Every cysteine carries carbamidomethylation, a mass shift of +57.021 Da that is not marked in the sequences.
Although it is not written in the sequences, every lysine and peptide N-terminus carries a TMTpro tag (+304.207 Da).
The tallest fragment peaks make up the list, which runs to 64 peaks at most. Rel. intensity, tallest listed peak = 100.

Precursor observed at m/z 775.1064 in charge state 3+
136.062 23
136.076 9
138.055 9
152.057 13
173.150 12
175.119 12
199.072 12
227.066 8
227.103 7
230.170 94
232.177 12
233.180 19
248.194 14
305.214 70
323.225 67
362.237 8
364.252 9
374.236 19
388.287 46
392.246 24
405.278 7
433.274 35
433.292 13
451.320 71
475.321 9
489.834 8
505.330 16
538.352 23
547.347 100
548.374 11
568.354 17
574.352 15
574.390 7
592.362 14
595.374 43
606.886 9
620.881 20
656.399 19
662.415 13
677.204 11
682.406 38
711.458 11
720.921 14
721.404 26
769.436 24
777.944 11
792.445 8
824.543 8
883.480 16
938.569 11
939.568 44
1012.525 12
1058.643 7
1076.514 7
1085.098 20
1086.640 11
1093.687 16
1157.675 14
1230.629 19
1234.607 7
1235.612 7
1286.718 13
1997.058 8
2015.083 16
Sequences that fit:
1. QKLDFAENSSGSK, high
PTMs: only the fixed ones
Molecular formula: C83[13C]21H170N20[15N]6O32
Calculated mass: 2322.3001 Da
Bonds covered: 12 of 12
Protein match: Proliferation marker protein Ki-67 (Mki67, E9PVX6)
Position in protein: 2246-2258
Protein's organism: Mus musculus
Observed mass: 2322.297 Da
Assigned peaks: intact tag = 305.214; a1 = 405.278; b1 = 433.274; b2++ = 433.292; y1 = 451.320; b3++ = 489.834; y2 = 538.352; b4++ = 547.347; y3 = 595.374; b5++ = 620.881; b6++ = 656.399; y4 = 682.406; b7++ = 720.921; y5 = 769.436; b8++ = 777.944; y6 = 883.480; y7 = 1012.525; b4 = 1093.687; y9 = 1230.629

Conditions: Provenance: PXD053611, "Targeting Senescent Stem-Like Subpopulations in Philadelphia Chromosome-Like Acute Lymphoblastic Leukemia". Source organism: Mus musculus. Protease used: trypsin. Instrument: Q Exactive HF (fragmentation by HCD).